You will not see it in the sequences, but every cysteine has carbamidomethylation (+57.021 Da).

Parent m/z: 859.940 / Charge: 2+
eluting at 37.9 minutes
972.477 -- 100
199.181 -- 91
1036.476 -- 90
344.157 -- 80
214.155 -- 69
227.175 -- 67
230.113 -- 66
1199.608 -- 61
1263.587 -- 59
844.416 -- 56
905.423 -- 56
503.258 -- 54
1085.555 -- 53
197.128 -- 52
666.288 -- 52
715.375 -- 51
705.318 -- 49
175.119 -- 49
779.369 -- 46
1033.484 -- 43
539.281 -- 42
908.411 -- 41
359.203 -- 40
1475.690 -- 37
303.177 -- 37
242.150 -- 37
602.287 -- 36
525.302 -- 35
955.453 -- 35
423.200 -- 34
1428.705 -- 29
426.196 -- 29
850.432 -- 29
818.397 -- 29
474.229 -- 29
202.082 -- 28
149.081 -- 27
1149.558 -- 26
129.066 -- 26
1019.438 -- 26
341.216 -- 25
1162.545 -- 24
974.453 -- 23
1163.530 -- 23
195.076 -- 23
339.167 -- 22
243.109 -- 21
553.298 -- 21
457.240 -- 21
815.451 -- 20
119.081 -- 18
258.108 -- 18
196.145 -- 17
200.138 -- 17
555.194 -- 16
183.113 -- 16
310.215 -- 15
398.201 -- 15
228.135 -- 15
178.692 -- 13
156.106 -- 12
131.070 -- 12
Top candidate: ILTQNIQEIQDTM[+15.9949]R (prob. 0.99)
PTMs: oxidation on M13 | Elemental formula: C71H123N21O26S | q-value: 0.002 | Source protein: LINE-1 retrotransposable element ORF1 protein (C6EQK5) | Protein positions: 130-143 | Species: Mus musculus
Annotated peaks:
972.477 -- 100 y8-64
199.181 -- 91 a2
1036.476 -- 90 y8
344.157 -- 80 TQN internal
214.155 -- 69 none
227.175 -- 67 b2
230.113 -- 66 none
1199.608 -- 61 y10-64
1263.587 -- 59 y10
844.416 -- 56 y7-64
905.423 -- 56 none
503.258 -- 54 none
1085.555 -- 53 y9-64
197.128 -- 52 none
666.288 -- 52 y5
715.375 -- 51 y6-64
705.318 -- 49 none
175.119 -- 49 y1
779.369 -- 46 y6
1033.484 -- 43 none
539.281 -- 42 none
908.411 -- 41 y7
359.203 -- 40 y3-64
1475.690 -- 37 y12-17
303.177 -- 37 none
242.150 -- 37 none
602.287 -- 36 y5-64
525.302 -- 35 none
955.453 -- 35 none
423.200 -- 34 y3
1428.705 -- 29 y12-64
426.196 -- 29 none
850.432 -- 29 none
818.397 -- 29 none
474.229 -- 29 y4-64
202.082 -- 28 none
149.081 -- 27 none
1149.558 -- 26 y9
129.066 -- 26 none
1019.438 -- 26 y8-17
341.216 -- 25 none
1162.545 -- 24 none
974.453 -- 23 none
1163.530 -- 23 none
195.076 -- 23 none
339.167 -- 22 none
243.109 -- 21 none
553.298 -- 21 b5-17
457.240 -- 21 LTQN internal
815.451 -- 20 none
119.081 -- 18 none
258.108 -- 18 none
196.145 -- 17 none
200.138 -- 17 none
555.194 -- 16 none
183.113 -- 16 none
310.215 -- 15 b3-18
398.201 -- 15 none
228.135 -- 15 none
178.692 -- 13 none
156.106 -- 12 none
131.070 -- 12 none

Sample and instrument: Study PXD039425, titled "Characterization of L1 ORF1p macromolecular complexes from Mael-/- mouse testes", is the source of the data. Organism: Mus musculus. Sample conditions: strain: C57BL/6; material: testis extract; genotype: Mael knockout; time: 3 months of age; treatment: anti-ORF1p immunoprecipitation; rnase treatment: RNase A, T1 and I. The sample was digested using trypsin. Mass spectrometer: Q Exactive. Fragmentation method: HCD.